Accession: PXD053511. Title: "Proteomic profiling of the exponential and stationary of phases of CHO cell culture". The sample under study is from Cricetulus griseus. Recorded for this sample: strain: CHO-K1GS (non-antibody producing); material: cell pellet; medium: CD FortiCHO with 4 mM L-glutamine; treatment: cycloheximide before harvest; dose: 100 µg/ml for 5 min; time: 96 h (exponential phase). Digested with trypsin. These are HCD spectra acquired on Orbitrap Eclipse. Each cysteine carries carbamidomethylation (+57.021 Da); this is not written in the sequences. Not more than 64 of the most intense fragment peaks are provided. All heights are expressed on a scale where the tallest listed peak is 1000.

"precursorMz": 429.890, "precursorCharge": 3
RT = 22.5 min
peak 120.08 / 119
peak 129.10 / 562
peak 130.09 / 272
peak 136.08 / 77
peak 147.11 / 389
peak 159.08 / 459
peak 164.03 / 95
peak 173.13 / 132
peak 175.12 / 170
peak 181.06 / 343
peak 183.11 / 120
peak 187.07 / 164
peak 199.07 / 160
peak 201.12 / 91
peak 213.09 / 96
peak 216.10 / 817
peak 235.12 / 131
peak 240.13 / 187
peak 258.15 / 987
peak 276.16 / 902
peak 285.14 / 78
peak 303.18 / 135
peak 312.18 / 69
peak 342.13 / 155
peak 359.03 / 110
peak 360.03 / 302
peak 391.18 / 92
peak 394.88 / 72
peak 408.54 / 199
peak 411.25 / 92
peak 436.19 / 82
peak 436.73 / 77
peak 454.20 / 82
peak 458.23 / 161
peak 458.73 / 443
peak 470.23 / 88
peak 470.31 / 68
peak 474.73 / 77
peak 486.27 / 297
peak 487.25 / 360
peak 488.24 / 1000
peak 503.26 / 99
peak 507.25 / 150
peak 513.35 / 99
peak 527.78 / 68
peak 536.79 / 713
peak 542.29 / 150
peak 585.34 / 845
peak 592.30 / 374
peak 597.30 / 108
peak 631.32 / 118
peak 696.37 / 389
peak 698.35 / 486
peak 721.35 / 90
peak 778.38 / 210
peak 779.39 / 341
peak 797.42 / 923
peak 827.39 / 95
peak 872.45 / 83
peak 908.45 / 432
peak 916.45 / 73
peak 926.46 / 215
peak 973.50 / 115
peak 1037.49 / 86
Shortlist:
1. SQVTLRDPDEK (confident)
Modified residues: none; Cleavages seen: 7 of 10; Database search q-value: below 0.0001; Protein: NADH-cytochrome b5 reductase (LOC100752211, G3H3L4); Residues: 36-46; Order not shown by the fragments: S1-Q2, L5-D7
Ion assignments: y1-18 = 129.10, y1-17 = 130.09, y1 = 147.11, b2-17 = 199.07, b2 = 216.10, y2-18 = 258.15, y2 = 276.16, int(PDE) = 342.13, y3 = 391.18, y7^2 = 436.73, y4-18 = 470.23, int(VTLR) = 470.31, int(TLRD) = 486.27, y8^2 = 487.25, y4 = 488.24, y9-18^2 = 527.78, y9^2 = 536.79, y10-17^2 = 592.30, y7 = 872.45, y8 = 973.50